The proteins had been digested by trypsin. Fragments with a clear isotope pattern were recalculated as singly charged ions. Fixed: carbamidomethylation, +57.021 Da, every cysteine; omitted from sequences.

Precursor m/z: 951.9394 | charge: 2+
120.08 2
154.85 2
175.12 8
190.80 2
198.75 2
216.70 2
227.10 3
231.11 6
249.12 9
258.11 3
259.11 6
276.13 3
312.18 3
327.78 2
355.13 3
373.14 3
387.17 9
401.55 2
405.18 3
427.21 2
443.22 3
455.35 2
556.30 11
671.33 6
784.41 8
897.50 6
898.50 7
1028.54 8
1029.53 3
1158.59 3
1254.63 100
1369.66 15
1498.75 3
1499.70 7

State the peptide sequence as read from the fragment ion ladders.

Precursor (2+) at m/z 951.9394: neutral mass 1901.864 Da.

y series (read from the C-terminus; start 19.018, water plus a proton):
y1 175.12: +156.10 = R
y2 312.18: +137.06 = H
y3 443.22: +131.04 = M
y4 556.30: +113.08 = L/I
y5 671.33: +115.03 = D
y6 784.41: +113.08 = L/I
y7 897.50: +113.09 = L/I
y8 1028.54: +131.04 = M
y10 1254.63: +226.09 = a gap consistent with E + P
y11 1369.66: +115.03 = D
End of the y ladder to MH+: 533.21 = unidentified residues

Together the steps give <533.21>D<226.09>MLLDLMHR, with each open stretch written as its mass. I and L are not distinguished.

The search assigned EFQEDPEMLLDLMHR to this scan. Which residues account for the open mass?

533.21 Da is EFQE, whose residues add up to 533.212.
226.09 Da is PE, whose residues add up to 226.095.
Peptide mass: 1901.865 Da (calculated).

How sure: very strong
Fragment assignments: [(120.08, "immonium F"), (175.12, "y1"), (227.10, "int(PE)"), (249.12, "a2"), (258.11, "int(QE)"), (259.11, "b2-H2O"), (276.13, "int(FQ)"), (312.18, "y2"), (355.13, "int(QED-H2O)"), (373.14, "int(QED)"), (387.17, "b3-H2O"), (405.18, "b3"), (443.22, "y3"), (556.30, "y4"), (671.33, "y5"), (784.41, "y6"), (897.50, "y7"), (898.50, "y7 13C"), (1028.54, "y8"), (1254.63, "y10"), (1369.66, "y11")]